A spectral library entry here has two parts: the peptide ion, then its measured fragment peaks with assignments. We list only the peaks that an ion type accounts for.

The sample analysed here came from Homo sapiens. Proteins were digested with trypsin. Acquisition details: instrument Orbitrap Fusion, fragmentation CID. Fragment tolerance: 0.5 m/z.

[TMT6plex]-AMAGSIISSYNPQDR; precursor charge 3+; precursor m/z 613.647
(437.43 50) b7++
(471.93 25) b8-H2O++
(480.84 56) b8++
(483.89 27) y8++
(515.41 100) y4+ or b9-H2O++
(596.68 70) y10++
(629.39 47) y5+
(630.37 17) y5+ M+1
(647.43 14) b5+
(663.10 13) b11++
(760.43 29) b6+
(761.41 12) b6+ M+1
(792.37 47) y6+
(793.42 12) y6+ M+1
(873.47 22) b7+
(879.48 21) y7+
(966.41 30) y8+
ID confidence: near certain, 99%

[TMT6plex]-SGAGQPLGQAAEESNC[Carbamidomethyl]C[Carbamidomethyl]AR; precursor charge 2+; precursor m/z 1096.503
(445.35 3) b3+
(502.34 4) b4+
(602.30 10) a5+
(630.33 31) b5+
(631.25 13) b5+ M+1
(767.35 11) y6+
(768.31 7) y6+ M+1
(840.47 13) b7+
(841.52 7) b7+ M+1
(880.53 3) b8-NH3+
(896.35 11) y7+
(897.43 11) b8+
(898.39 6) b8+ M+1
(938.65 100) y18++
(1025.48 21) y8+ or b9+
(1079.65 15) b10-NH3+
(1167.54 13) y10+ or b11+
(1279.62 4) b12-NH3+
(1295.53 3) y11+
(1296.62 16) b12+
(1297.70 8) b12+ M+1
(1352.61 15) y12+
(1425.78 6) b13+
(1545.66 4) y14-NH3+
(1546.71 3) y14-NH3+ M+1
(1562.69 26) y14+
(1876.03 43) y18+
(1876.95 32) y18+ M+1
ID confidence: near certain, 99%

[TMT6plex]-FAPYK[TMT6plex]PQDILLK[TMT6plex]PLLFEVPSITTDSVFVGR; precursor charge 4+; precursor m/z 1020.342
(377.23 4) b1+
(448.38 4) b2+
(533.49 9) b5++
(639.96 4) y12++
(664.43 10) y6+
(703.63 29) b8++
(760.15 5) b9++
(809.60 23) b15+++
(858.65 19) b16+++
(873.26 4) b11++
(880.58 4) y8+
(901.68 100) b17+++
(981.55 14) y9+
(982.61 6) y9+ M+1
(1037.74 3) a5+
(1052.02 14) b12++
(1139.40 13) b24+++
(1181.74 5) y11+
(1182.64 3) y11+ M+1
(1213.60 4) b15++
(1278.75 45) y12+
(1279.74 30) y12+ M+1
(1337.74 14) y22++
(1401.26 16) b18++
ID confidence: near certain, 99%

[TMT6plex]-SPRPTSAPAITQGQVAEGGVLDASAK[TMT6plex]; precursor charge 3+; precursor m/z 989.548
(376.36 8) y1+
(447.32 11) y2+
(534.31 17) y3+
(604.54 7) b10++
(605.38 51) y4+
(606.41 10) y4+ M+1
(719.25 12) b12++
(720.47 36) y5+
(721.47 7) y5+ M+1
(811.63 74) b14++
(833.57 38) y6+
(834.57 16) y6+ M+1
(861.12 96) b15++
(896.71 65) b16++
(926.50 9) b7+
(932.62 9) y7+
(961.21 100) b17++
(971.71 11) y8-H2O+
(1018.22 34) b19++
(1046.64 54) y9+
(1047.59 18) y9+ M+1
(1067.80 69) b20++
(1124.34 50) b21++
(1157.63 7) y10-H2O+
(1172.89 7) b22-H2O++
(1175.72 24) y10+
(1176.64 9) y10+ M+1
(1181.87 92) b22++
(1207.80 18) b10+
(1208.72 11) b10+ M+1
(1217.07 13) b23++
(1246.76 44) y11+
(1247.73 14) y11+ M+1
(1260.86 16) b24++
(1287.27 9) b25-H2O++
(1296.55 6) b25++
(1308.79 8) b11+
(1345.80 12) y12+
(1436.80 8) b12+
(1530.86 7) y14+
ID confidence: near certain, 99%